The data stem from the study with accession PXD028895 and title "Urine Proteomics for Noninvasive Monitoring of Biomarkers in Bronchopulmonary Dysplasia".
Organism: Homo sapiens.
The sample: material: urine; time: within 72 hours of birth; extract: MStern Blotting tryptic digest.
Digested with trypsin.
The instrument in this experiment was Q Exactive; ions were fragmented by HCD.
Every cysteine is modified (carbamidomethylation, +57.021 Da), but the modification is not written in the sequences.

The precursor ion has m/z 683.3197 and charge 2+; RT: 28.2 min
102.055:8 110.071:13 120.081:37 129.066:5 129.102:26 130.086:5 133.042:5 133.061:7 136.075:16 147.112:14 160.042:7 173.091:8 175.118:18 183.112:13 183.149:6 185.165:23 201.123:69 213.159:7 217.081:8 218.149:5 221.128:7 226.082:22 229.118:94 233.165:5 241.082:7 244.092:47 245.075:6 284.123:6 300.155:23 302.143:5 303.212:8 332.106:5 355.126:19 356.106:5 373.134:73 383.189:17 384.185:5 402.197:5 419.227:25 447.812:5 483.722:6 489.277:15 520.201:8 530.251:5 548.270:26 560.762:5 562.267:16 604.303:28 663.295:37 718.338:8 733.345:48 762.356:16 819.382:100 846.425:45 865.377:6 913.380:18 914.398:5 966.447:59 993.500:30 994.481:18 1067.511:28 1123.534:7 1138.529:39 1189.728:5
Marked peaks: {"imm E": 102.055, "imm F": 120.081, "y_1-H2O": 129.102, "y_1-NH3": 130.086, "y_1": 147.112, "b_2-H2O": 226.082, "b_2": 244.092, "y_2": 303.212, "b_3-H2O": 355.126, "b_3-NH3": 356.106, "b_3": 373.134, "y_4": 489.277, "b_4": 520.201, "y_5": 604.303, "y_6": 733.345, "y_7": 846.425, "y_8": 993.500}
ID: [Formyl]-SQEFLEDADRK (75%); or S[Formyl]QEFLEDADRK (15%)
These differ only in where the modification sits.
Precursor neutral mass: 1364.625 Da